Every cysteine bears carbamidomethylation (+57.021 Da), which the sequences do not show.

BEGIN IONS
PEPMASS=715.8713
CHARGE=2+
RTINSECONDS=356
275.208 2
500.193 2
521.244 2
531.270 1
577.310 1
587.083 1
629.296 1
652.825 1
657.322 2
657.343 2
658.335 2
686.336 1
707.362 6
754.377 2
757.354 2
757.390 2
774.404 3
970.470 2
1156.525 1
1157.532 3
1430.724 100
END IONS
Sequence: RDSGIQPTDADKK - 0.90
PTMs: none | Formula: C58H99N19O23 | Calculated mass: 1429.7161 Da | Error: +8.3 ppm | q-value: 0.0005 | Source protein: LTXXQ motif family protein (SAMN05444388_11379, A0A1M5UB45) | Residues: 185-197 | Taxon: Flavobacterium johnsoniae | Order taken from the database: R1-Q6, T8-D9
Peak annotations: {"y2": 275.208, "y7": 774.404, "b6": 657.322, "b7": 754.377, "b9": 970.470, "b10++": 521.244, "b11": 1156.525, "y12-NH3++": 629.296, "parent-NH3++": 707.362, "parent": 1430.724}

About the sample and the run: Sampled organism(s): Flavobacterium johnsoniae. Sample conditions: medium: CYE medium. Protease: trypsin. For these measurements the instrument was timsTOF Pro.